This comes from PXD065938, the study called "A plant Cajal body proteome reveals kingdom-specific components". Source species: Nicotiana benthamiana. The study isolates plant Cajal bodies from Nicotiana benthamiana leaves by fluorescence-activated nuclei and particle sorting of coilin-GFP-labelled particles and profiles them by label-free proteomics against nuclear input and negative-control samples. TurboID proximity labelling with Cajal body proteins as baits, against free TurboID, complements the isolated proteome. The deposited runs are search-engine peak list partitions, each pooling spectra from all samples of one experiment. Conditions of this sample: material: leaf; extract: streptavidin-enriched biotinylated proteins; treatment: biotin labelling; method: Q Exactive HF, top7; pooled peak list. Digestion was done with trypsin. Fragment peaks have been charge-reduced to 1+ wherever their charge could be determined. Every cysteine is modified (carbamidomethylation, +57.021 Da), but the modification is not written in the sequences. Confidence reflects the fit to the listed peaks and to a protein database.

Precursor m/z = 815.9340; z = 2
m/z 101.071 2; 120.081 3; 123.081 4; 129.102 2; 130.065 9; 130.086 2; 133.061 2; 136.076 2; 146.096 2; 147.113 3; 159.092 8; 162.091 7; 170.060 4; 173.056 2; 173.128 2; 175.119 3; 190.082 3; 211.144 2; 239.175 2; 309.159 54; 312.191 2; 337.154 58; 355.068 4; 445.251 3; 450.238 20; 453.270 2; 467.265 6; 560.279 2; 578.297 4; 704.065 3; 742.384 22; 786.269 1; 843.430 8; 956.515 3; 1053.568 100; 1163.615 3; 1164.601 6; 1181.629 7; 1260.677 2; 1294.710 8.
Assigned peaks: 1053.568 is y10; 337.154 is b2; 309.159 is a2; 742.384 is y7; 450.238 is b3; 1294.710 is y12; 843.430 is y8; 1181.629 is y11; 1164.601 is y11-NH3; 578.297 is b4; 1163.615 is y11-H2O; 956.515 is y9; 445.251 is y4; 120.081 is imm(F); 175.119 is y1; 146.096 is a1; 312.191 is internal PLT; 101.071 is imm(Q); 211.144 is internal PL; 136.076 is imm(Y)
Likeliest peptide: [Delta:H(2)C(2)]-FYLQPLTPAEAAQR [medium, 80%]